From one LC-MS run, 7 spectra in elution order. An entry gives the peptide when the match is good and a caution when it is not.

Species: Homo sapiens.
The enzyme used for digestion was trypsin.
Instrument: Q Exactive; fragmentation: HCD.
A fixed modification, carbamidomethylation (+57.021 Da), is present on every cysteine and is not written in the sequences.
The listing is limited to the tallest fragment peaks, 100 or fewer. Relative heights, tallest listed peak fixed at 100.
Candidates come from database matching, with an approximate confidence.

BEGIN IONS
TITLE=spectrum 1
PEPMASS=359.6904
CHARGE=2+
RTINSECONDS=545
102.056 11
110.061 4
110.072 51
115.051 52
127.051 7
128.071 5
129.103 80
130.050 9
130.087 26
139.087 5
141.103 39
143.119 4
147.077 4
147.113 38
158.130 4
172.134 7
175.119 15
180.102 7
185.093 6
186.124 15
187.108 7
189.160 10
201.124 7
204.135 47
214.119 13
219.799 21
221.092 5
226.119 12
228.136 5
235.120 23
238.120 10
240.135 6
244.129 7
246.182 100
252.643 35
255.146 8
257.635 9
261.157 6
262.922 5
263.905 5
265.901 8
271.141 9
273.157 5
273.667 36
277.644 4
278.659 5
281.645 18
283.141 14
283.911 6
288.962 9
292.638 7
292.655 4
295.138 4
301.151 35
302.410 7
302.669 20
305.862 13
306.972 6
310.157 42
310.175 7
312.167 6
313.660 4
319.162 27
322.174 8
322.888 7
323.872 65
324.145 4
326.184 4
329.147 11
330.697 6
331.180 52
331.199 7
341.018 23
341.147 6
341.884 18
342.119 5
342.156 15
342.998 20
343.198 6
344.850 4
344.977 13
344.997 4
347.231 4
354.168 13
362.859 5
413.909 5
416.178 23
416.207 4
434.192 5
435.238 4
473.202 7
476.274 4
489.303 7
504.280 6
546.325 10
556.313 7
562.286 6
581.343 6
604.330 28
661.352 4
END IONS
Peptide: NVSDGVK
Estimated confidence: leaning
Alternative assignments: nothing close
Observed mass: 717.366 Da
Interpreted peaks:
129.103  y1-H2O
130.087  y1-NH3
147.113  y1
186.124  a2
214.119  b2
244.129  y5-H2O(2+)
246.182  y2
273.157  a3
283.141  b3-H2O
301.151  b3
302.669  y6(2+)
416.178  b4
473.202  b5
604.330  y6

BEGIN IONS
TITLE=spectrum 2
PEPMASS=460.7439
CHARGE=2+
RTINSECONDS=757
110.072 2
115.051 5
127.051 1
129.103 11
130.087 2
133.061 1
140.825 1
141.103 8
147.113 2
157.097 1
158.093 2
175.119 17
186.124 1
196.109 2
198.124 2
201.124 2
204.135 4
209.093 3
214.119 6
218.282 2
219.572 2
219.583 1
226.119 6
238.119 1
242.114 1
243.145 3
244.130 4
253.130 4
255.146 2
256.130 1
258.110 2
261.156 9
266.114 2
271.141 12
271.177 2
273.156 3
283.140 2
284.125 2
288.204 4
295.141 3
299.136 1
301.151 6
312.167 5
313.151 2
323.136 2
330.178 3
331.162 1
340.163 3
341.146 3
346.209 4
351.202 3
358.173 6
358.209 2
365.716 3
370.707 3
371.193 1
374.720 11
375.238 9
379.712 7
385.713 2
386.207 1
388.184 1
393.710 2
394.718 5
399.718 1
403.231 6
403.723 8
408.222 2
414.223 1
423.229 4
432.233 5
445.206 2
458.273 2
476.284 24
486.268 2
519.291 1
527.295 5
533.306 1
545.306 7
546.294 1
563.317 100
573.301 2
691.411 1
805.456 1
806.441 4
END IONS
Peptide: DK(+114.04)STSIR
Estimated confidence: fairly confident
Alternative assignments: nothing close
Mods: a diglycine remnant of ubiquitin on K2
Formula: C36H65N13O15
Theoretical neutral mass: 919.4723 Da
Error: +1.0 ppm
Source protein: Transcriptional regulator QRICH1 (QRICH1, Q2TAL8)
Observed mass: 919.473 Da
Interpreted peaks:
158.093  y1-NH3
175.119  y1
201.124  SI internal
271.177  y2-NH3
273.156  y5-H2O(2+)
288.204  y2
330.178  a2
340.163  b2-H2O
341.146  b2-NH3
358.173  b2
358.209  y3-NH3
375.238  y3
394.718  y6-NH3(2+)
403.231  y6(2+)
445.206  b3
458.273  y4-H2O
476.284  y4
545.306  y5-H2O
546.294  y5-NH3
563.317  y5
805.456  y6

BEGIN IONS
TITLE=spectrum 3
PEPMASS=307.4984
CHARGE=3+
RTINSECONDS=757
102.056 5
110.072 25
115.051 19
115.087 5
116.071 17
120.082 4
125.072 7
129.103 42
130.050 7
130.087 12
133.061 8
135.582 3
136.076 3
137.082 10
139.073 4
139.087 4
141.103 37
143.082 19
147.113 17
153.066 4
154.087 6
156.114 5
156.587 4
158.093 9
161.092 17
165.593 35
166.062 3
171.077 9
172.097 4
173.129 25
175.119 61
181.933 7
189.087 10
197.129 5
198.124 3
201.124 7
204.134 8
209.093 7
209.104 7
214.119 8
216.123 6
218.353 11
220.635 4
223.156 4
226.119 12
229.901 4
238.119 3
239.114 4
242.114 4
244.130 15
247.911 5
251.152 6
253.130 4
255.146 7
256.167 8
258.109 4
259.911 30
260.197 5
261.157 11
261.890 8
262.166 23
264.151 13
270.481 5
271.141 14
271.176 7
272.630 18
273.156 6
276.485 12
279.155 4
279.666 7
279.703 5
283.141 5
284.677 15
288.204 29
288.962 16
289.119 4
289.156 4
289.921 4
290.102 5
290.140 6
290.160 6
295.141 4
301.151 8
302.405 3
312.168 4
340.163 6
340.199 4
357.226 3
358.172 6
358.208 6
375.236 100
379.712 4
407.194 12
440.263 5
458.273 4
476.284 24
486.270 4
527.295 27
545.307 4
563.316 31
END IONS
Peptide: DK(+114.04)STSIR
Estimated confidence: fairly confident
Alternative assignments: nothing close
Mods: a diglycine remnant of ubiquitin on K2
Formula: C36H65N13O15
Theoretical neutral mass: 919.4723 Da
Error: +1.2 ppm
Source protein: Transcriptional regulator QRICH1 (QRICH1, Q2TAL8)
Observed mass: 919.473 Da
Interpreted peaks:
158.093  y1-NH3
171.077  b2-NH3(2+)
175.119  y1
271.176  y2-NH3
273.156  y5-H2O(2+)
288.204  y2
340.163  b2-H2O
357.226  y3-H2O
358.172  b2
358.208  y3-NH3
375.236  y3
458.273  y4-H2O
476.284  y4
545.307  y5-H2O
563.316  y5

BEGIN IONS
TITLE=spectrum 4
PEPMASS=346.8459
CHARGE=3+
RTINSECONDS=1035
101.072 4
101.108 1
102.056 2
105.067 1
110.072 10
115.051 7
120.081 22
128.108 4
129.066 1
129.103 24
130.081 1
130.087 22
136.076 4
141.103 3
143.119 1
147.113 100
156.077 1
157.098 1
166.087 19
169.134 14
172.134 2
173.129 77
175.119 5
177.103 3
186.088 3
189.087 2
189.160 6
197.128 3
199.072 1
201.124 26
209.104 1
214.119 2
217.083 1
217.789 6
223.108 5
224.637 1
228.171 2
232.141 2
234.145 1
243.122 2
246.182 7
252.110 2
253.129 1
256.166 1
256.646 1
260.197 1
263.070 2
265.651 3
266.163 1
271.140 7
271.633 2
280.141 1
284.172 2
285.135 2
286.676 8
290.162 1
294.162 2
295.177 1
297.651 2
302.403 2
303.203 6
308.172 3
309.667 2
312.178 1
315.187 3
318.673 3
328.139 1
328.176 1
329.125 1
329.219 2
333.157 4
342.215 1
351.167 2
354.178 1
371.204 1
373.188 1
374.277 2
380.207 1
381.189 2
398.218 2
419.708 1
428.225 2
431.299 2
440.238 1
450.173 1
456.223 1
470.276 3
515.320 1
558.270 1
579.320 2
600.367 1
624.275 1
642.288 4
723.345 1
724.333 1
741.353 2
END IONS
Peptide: SIPVEDNHK
Estimated confidence: fairly confident
Alternative assignments: nothing close
Mods: none
Formula: C44H71N13O16
Theoretical neutral mass: 1037.5142 Da
Error: +1.6 ppm
Source protein: Dual specificity protein phosphatase 1 (DUSP1, P28562)
Observed mass: 1037.516 Da
Interpreted peaks:
101.108  imm K
102.056  imm E
110.072  imm H
129.103  y1-H2O
130.087  y1-NH3
147.113  y1
169.134  PV-CO internal
173.129  a2
197.128  PV internal
201.124  b2
252.110  NH internal
266.163  y2-H2O
280.141  y7(3+)
284.172  y2
380.207  y3-H2O
381.189  y3-NH3
398.218  y3
419.708  y7(2+)
624.275  y5-H2O
642.288  y5
723.345  y6-H2O
724.333  y6-NH3
741.353  y6

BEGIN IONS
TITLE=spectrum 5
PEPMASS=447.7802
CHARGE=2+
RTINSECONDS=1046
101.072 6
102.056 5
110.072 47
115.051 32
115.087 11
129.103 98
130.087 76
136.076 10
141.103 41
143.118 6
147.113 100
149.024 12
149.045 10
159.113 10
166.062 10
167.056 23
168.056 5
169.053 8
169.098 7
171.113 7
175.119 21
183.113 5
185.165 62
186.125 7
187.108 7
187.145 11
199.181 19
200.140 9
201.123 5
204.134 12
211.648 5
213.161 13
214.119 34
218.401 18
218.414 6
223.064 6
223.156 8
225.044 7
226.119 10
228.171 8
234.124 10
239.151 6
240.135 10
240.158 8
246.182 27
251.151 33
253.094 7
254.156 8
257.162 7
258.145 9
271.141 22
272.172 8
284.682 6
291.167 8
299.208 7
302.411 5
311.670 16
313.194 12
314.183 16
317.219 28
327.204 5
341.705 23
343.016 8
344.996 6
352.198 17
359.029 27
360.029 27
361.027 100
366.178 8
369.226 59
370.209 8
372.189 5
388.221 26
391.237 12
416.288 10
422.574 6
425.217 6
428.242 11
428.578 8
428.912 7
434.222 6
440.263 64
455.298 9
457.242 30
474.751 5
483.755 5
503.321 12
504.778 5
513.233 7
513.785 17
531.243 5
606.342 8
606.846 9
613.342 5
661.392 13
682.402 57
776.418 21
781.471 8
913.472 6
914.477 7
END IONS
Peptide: LVK(+114.04)APPR
Estimated confidence: fairly confident
Alternative assignments: nothing close
Mods: a diglycine remnant of ubiquitin on K3
Formula: C40H71N13O10
Theoretical neutral mass: 893.5447 Da
Error: +1.3 ppm
Source protein: Dolichyl-diphosphooligosaccharide--protein glycosyltransferase subunit MAGT1 (MAGT1, Q9H0U3)
Observed mass: 893.546 Da
Interpreted peaks:
175.119  y1
185.165  a2
213.161  b2
272.172  y2
341.705  y5(2+)
352.198  y3-NH3
369.226  y3
391.237  y6(2+)
440.263  y4
455.298  b3
682.402  y5
781.471  y6

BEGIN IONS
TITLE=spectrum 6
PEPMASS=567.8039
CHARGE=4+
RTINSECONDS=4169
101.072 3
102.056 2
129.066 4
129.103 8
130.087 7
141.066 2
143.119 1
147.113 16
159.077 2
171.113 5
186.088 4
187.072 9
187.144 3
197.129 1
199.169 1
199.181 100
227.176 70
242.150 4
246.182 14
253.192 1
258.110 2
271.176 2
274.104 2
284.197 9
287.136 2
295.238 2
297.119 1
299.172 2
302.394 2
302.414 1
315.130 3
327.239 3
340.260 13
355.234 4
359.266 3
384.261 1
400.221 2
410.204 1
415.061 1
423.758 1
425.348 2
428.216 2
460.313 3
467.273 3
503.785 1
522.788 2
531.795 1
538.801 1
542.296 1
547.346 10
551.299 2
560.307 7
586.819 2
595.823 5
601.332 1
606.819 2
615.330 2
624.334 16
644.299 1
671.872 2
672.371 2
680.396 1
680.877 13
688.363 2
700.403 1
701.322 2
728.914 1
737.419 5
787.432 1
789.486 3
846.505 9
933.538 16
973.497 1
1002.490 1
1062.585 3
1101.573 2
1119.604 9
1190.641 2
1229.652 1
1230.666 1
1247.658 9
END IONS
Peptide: no confident match
Observed mass: 2267.186 Da

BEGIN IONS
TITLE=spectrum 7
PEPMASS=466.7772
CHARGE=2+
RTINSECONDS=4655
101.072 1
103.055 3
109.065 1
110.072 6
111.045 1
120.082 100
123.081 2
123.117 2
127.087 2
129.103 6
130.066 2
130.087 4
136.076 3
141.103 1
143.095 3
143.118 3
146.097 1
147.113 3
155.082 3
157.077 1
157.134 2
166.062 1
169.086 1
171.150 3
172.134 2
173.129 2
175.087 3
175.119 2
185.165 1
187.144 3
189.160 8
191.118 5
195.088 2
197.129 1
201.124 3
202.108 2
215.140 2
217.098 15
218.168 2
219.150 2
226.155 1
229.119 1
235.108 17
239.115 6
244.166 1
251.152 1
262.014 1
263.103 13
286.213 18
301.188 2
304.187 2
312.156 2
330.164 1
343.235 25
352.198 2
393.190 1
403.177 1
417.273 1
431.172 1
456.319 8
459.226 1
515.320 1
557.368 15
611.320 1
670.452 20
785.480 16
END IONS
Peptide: DFISLLPK
Estimated confidence: tentative
Alternative assignments: nothing close
Observed mass: 931.540 Da
Interpreted peaks:
120.082  imm F
129.103  y1-H2O
130.087  y1-NH3
147.113  y1
173.129  IS-CO internal
201.124  IS internal
226.155  y2-H2O
235.108  a2
244.166  y2
263.103  b2
557.368  y5
670.452  y6